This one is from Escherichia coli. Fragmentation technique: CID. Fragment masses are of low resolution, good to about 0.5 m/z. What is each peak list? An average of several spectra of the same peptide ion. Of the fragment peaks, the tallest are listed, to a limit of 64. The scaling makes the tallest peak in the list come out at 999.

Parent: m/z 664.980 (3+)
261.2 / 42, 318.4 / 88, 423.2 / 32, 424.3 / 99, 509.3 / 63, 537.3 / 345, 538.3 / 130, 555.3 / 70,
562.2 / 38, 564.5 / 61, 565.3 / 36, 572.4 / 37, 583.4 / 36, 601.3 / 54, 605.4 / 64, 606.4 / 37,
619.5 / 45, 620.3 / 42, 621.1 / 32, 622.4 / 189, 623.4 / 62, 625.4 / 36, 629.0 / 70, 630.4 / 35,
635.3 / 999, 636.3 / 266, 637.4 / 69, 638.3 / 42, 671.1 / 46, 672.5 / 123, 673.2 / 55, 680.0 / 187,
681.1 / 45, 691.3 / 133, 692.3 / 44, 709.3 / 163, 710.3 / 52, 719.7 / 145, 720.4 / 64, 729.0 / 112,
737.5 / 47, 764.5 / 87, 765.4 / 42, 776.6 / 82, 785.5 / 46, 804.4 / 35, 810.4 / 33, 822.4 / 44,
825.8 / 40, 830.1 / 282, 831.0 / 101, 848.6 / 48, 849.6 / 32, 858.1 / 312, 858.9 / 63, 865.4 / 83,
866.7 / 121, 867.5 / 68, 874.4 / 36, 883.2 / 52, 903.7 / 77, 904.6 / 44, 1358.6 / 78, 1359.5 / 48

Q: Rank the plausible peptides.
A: LFYLISEDM[Oxidation]TEPYEAR (almost certain, 99%)

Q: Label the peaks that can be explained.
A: 261.2 b2, 318.4 y5++, 424.3 b3, 509.3 a4, 537.3 b4, 538.3 y4, 564.5 y9++, 622.4 a5, 629.0 y10++, 635.3 y5, 636.3 y5 isotope, 672.5 y11++, 680.0 b11++, 729.0 y12++, 737.5 b6, 764.5 y6, 765.4 y6 isotope, 776.6 y13-H2O++, 785.5 y13++, 858.1 y14-H2O++, 865.4 y7, 874.4 b14++, 1358.6 b11, 1359.5 b11 isotope

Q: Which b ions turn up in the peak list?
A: b2, b3, b4, b6, b11 and b14.

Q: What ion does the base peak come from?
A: m/z 635.3 corresponds to y5, i.e. the last 5 residues (PYEAR), charge 1+.

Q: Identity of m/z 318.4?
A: The signal at m/z 318.4 is annotated y5++: the last 5 residues (PYEAR), charge 2+.